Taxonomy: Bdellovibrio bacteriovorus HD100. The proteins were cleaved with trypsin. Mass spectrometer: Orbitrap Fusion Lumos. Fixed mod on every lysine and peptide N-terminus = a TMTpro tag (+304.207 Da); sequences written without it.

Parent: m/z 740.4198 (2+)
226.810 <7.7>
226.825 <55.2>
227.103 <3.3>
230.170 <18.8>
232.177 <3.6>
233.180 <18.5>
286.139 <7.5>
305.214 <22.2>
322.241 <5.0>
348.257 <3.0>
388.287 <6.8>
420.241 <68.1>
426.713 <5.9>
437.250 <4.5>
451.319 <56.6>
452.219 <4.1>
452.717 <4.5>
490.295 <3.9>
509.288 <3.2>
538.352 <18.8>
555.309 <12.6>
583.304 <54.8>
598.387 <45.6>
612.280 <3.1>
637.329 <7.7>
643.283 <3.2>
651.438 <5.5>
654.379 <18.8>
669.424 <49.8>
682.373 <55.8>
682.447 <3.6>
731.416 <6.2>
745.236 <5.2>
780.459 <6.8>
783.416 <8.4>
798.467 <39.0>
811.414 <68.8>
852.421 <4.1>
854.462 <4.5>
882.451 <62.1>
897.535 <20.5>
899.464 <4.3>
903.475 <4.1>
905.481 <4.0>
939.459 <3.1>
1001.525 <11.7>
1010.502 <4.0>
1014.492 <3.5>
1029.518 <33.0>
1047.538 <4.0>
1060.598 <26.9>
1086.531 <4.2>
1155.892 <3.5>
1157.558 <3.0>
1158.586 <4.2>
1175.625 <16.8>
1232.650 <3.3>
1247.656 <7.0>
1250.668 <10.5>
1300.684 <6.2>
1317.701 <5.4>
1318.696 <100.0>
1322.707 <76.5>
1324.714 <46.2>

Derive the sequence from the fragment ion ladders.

Neutral precursor mass: 1478.825 Da, from m/z 740.4198 at charge 2+.

Stepping through the y ions from the C-terminus, beginning from water plus a proton (19.018):
y1 451.319: +432.301 = K(+304.21)
y2 598.387: +147.068 = F
y3 669.424: +71.037 = A
y4 798.467: +129.043 = E
y5 897.535: +99.068 = V
y6 1060.598: +163.063 = Y
From the last y ion up to MH+: 419.23 = D with the terminal +304.21

b series read N-terminus first; origin at a proton (1.007):
b1 420.241: +419.234 = D with the terminal +304.21
b2 583.304: +163.063 = Y
b3 682.373: +99.069 = V
b4 811.414: +129.041 = E
b5 882.451: +71.037 = A
b6 1029.518: +147.067 = F
The last b ion falls 432.30 short of MH+ minus water, which corresponds to K(+304.21)

Peptide matched to the spectrum: DYVEAFK, computed mass 1478.827 Da.

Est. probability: 0.99
Ions assigned:
305.214	whole tag
420.241	b1
451.319	y1
555.309	a2
583.304	b2
598.387	y2
654.379	a3
669.424	y3
682.373	b3
731.416	prec-H2O^2+
780.459	y4-H2O
783.416	a4
798.467	y4
811.414	b4
854.462	a5
882.451	b5
897.535	y5
1001.525	a6
1029.518	b6
1060.598	y6